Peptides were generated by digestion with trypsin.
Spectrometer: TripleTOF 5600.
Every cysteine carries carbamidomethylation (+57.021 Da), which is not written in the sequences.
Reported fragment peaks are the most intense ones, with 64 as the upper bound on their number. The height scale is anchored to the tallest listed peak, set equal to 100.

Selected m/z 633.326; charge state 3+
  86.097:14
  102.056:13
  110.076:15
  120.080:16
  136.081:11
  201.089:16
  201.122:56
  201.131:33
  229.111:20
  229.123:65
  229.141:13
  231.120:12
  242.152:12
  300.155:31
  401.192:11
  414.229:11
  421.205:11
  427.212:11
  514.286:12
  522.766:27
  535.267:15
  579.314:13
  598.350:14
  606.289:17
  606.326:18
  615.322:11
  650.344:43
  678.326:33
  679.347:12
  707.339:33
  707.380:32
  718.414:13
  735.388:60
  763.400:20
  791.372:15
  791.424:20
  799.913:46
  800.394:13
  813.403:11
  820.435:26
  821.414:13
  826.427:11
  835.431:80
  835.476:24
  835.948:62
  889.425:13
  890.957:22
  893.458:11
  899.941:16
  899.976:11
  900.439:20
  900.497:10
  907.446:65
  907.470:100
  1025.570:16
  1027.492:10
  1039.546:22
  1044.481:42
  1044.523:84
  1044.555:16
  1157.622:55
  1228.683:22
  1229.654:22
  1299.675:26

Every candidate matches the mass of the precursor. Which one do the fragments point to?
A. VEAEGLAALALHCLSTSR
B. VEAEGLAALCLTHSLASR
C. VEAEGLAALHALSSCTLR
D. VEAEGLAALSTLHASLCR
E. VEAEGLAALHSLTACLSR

Final answer: E, VEAEGLAALHSLTACLSR. b and y ions matched to peaks: 12 for A, 12 for B, 13 for C, 13 for D and 16 for E.

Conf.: confident, 99%
Matched peaks: 86.097 [imm(L/I)]; 102.056 [imm(E)]; 201.122 [a2]; 229.123 [b2]; 242.152 [GLA internal]; 300.155 [b3]; 522.766 [y9++]; 535.267 [y4]; 579.314 [y10++]; 606.326 [y11-NH3++]; 650.344 [y12++]; 707.339 [y6]; 735.388 [y14++]; 799.913 [y15++]; 820.435 [y7]; 826.427 [y16-H2O++]; 835.431 [y16++]; 890.957 [y17-H2O++]; 899.976 [y17++]; 907.470 [y8]; 1027.492 [y9-NH3]; 1044.523 [y9]; 1157.622 [y10]; 1299.675 [y12]